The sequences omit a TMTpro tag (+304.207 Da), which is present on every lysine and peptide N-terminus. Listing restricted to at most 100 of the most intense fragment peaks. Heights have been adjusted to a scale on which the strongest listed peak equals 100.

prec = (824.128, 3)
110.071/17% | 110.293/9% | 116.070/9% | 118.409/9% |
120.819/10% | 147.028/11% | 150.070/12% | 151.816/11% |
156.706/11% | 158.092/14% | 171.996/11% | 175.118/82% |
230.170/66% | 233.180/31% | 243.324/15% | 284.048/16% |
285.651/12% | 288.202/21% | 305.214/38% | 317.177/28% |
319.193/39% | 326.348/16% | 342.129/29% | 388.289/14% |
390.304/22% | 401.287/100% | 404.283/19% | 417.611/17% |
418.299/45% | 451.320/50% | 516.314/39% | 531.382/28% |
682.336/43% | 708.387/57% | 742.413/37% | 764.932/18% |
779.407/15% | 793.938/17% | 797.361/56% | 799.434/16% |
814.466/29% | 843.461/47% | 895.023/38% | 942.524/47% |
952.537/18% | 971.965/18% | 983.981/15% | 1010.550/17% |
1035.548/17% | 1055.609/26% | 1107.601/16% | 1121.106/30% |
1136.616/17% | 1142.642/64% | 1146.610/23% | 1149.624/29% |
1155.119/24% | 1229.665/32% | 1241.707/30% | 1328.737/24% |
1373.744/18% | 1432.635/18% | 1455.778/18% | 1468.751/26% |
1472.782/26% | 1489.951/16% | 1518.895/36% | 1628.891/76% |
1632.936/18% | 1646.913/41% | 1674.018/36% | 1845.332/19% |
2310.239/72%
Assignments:
y1-NH3 158.09
y1 175.12
y2 288.20
cleaved tag 305.21
int PED 342.13
y3 401.29
y4 516.31
b3 682.34
b7 2+ 708.39
y6 742.41
b8 2+ 764.93
b4 797.36
b9 2+ 814.47
y7 843.46
y13 2+ 895.02
y8 942.52
y14 2+ 952.54
b13 2+ 1035.55
y9 1055.61
y10 1142.64
b5 1229.67
y11 1241.71
b6 1328.74
y12 1674.02
Possible peptides:
#1 FDDDKVSIVTPEDILR - 0.99
PTMs: only the fixed ones
Source protein: Ubiquitin carboxyl-terminal hydrolase 14 (Usp14, Q9JMA1)
Taxon: Mus musculus
Neutral mass: 2469.362 Da
Order not shown by the fragments: F1-D2, P11-E12

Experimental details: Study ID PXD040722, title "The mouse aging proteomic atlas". Taxon: Mus musculus. Recorded for this sample: strain: C57BL/6J; genotype: wild type; mixed in run: ages 6, 15, 24 and 30 months. Protein cleavage by trypsin. For these measurements the instrument was Orbitrap Fusion Lumos.